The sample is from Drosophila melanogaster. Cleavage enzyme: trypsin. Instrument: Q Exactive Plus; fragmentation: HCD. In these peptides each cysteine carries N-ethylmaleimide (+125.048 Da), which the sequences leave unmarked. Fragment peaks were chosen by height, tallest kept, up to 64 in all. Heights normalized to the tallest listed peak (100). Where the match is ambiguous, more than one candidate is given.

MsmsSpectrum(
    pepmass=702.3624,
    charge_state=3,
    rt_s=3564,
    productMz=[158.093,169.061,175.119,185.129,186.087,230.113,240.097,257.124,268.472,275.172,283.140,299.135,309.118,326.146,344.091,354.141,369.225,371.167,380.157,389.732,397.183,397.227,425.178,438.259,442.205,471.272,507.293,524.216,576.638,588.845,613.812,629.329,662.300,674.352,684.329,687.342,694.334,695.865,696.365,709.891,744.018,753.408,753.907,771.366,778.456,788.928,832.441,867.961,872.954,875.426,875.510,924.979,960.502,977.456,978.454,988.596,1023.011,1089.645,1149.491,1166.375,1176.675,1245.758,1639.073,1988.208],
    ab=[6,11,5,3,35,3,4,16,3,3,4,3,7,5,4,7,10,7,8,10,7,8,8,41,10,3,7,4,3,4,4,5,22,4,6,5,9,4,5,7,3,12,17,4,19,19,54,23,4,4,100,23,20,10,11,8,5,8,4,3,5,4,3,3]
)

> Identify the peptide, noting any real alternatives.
{"ANANASASGNASTLPPPSKPPR": "99%"}

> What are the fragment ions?
175.119 y(1)+; 369.225 y(3)+; 778.456 y(7)+; 389.732 y(7)++; 875.510 y(8)+; 438.259 y(8)++; 988.596 y(9)+; 1089.645 y(10)+; 1176.675 y(11)+; 588.845 y(11)++; 709.891 y(14)++; 753.408 y(15)++; 788.928 y(16)++; 832.441 y(17)++; 867.961 y(18)++; 924.979 y(19)++; 960.502 y(20)++; 186.087 b(2)+; 257.124 b(3)+; 371.167 b(4)+; 442.205 b(5)+; 169.061 b(2)-NH3+; 240.097 b(3)-NH3+; 354.141 b(4)-NH3+; 425.178 b(5)-NH3+; 158.093 a(2)+; 696.365 p-H2O+++; 230.113 int(ASA); 507.293 int(PPPSK); 753.907 y(15)++ isotope

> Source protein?
Rab11 interacting protein, isoform A (Rip11, Q9VWS3), residues 338 to 359.

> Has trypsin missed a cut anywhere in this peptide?
No.